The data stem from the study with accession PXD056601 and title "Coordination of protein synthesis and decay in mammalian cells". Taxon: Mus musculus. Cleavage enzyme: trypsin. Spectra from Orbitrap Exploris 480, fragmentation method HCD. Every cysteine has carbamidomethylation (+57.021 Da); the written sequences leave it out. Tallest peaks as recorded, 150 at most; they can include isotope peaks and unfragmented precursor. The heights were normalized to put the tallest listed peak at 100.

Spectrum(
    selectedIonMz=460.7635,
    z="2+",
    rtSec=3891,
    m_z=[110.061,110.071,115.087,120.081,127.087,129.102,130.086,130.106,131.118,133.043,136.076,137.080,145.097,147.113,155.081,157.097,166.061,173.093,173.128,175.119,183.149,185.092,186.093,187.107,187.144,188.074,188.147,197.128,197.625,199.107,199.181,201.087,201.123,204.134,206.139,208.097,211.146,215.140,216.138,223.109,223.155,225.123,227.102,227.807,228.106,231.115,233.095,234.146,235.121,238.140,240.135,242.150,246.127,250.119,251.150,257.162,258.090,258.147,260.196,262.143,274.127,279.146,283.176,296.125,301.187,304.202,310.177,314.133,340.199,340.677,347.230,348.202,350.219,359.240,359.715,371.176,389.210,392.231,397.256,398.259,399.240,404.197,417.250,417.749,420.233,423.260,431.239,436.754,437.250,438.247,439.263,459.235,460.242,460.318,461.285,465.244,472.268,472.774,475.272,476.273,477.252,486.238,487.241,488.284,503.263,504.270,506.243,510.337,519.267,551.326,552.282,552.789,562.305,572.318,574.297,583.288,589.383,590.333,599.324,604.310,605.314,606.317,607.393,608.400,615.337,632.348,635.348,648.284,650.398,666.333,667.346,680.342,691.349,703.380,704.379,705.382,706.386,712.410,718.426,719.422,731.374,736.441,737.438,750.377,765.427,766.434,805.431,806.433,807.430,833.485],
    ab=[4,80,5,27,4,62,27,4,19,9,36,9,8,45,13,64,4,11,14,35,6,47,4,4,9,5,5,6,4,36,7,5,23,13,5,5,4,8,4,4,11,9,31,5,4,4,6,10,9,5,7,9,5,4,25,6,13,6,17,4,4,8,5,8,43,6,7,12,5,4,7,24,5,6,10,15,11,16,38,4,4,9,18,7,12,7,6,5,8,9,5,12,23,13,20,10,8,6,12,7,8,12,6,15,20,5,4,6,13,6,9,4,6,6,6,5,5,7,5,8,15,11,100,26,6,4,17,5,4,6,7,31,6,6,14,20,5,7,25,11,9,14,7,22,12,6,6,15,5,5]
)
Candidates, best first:
1. SPEPIHLK (confidence 99%)
Modified residues: none
Formula: C42H69N11O12
Theoretical neutral mass: 919.5127 Da
Mass error: -0.3 ppm
Matched intensity: 36%
Cleavages seen: 7 of 7
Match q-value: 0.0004
Neutral mass: 919.512 Da
Order taken from the database: none
Peak labels:
607.393: y5
110.071: immonium H
157.097: a2
129.102: y1-18
185.092: b2
147.113: y1
397.256: y3
130.086: y1-17
608.400: y5 M+1
718.426: y6-18
348.202: PIH internal
461.285: PIHL internal
417.250: y7^2
260.196: y2
736.441: y6
314.133: b3
359.715: y6-18^2
296.125: b3-18
417.749: y7^2 M+1
737.438: y6 M+1
574.297: PEPIH internal
510.337: y4
304.202: y5^2
833.485: y7
398.259: y3 M+1
130.106: y1-18 M+1
186.093: b2 M+1